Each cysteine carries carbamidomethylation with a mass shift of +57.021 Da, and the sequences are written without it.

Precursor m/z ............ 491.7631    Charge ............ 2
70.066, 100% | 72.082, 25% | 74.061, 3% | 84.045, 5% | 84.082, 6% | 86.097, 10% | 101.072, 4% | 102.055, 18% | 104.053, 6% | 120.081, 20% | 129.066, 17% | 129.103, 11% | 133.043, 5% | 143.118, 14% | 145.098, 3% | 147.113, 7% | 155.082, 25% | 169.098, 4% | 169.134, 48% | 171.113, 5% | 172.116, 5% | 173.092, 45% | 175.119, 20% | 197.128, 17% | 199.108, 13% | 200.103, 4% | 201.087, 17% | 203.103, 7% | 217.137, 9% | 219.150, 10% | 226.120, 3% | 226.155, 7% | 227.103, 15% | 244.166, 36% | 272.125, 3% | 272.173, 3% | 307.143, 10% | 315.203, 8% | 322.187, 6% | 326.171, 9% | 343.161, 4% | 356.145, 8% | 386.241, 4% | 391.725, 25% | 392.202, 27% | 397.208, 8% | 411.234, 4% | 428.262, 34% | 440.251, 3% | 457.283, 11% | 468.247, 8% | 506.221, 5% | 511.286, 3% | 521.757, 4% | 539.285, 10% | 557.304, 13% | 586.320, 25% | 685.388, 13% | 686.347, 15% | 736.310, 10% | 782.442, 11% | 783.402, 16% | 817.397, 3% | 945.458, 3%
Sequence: AEPVEAAAPK, probability 0.99
Mods: none; Chemical formula: C43H71N11O15; Calculated mass: 981.5131 Da; Precursor mass error: -1.5 ppm; Backbone bonds with an ion: 7 of 9; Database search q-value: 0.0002; From protein: Poly [ADP-ribose] polymerase (PARP1, A0ABI7WKR3); Protein's organism: Felis catus; Neutral mass: 981.512 Da; Stretches of unproven order: A1-E2, E5-A6
Interpreted peaks:
immonium P: 70.066
immonium V: 72.082
immonium E-H2O: 84.045
immonium K-NH3: 84.082
immonium E: 102.055
y1-H2O: 129.103
y1: 147.113
a2: 173.092
b2: 201.087
y2-H2O: 226.155
y2: 244.166
int. EAA: 272.125
y3: 315.203
int. EPV: 326.171
int. EAAA: 343.161
y4: 386.241
y8++: 391.725
b4: 397.208
y5-NH3: 440.251
int. PVEAA: 468.247
int. PVEAAA: 539.285
y6: 586.320
y7: 685.388
y8: 782.442

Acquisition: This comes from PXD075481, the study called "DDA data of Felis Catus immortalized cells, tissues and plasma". Organism of origin: Felis catus. Enzyme used for proteolysis: trypsin. Instrument used: Q Exactive HF. Fragmentation used: HCD.